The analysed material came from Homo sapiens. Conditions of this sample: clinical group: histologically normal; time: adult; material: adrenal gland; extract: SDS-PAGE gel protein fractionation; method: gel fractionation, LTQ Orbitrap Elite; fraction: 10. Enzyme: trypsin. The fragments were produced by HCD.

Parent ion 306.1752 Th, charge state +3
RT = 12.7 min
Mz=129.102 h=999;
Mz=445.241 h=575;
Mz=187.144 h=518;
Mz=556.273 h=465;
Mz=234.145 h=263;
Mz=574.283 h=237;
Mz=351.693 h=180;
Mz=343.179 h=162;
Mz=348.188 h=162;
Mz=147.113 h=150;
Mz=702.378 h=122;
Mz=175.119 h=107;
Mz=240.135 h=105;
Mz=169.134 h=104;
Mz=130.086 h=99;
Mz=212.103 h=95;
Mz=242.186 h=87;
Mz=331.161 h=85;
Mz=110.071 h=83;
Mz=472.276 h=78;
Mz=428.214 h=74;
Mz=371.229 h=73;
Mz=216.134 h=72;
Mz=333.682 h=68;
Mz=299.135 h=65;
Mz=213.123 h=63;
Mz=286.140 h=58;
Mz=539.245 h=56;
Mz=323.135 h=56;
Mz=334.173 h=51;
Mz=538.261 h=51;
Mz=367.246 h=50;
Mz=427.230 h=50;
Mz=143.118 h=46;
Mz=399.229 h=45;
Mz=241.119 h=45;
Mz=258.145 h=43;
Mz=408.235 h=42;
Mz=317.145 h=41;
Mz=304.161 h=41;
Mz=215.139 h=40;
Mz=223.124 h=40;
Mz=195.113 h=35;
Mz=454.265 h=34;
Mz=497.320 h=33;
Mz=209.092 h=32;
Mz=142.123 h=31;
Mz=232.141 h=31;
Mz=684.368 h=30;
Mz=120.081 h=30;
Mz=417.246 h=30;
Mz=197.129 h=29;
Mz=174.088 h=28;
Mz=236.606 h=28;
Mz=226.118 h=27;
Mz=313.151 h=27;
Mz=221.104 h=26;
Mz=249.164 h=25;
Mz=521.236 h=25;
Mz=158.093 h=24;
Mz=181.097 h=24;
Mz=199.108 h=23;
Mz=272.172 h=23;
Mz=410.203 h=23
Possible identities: {"TLKEPNSK": "very high"}
Modifications: none
Calculated mass: 915.5025 Da
Intensity explained: 78%
Taxon: Homo sapiens
Neutral mass: 915.504 Da
Order taken from the database: none
Ion assignments:
y1-H2O+: 129.102
y4+: 445.241
a2+: 187.144
y5-H2O+: 556.273
y2+: 234.145
y5+: 574.283
y6++: 351.693
y6-NH3++: 343.179
y3+: 348.188
y1+: 147.113
y6+: 702.378
int. KE-H2O: 240.135
y1-NH3+: 130.086
int. PN: 212.103
int. LK: 242.186
y3-NH3+: 331.161
b4+: 472.276
y4-NH3+: 428.214
int. LKE: 371.229
y2-H2O+: 216.134
int. PNS: 299.135
y4-H2O+: 427.230
y7-H2O++: 399.229
int. KE: 258.145
y7++: 408.235
b2+: 215.139
y4++: 223.124
b4-H2O+: 454.265
y6-H2O+: 684.368
b2-H2O+: 197.129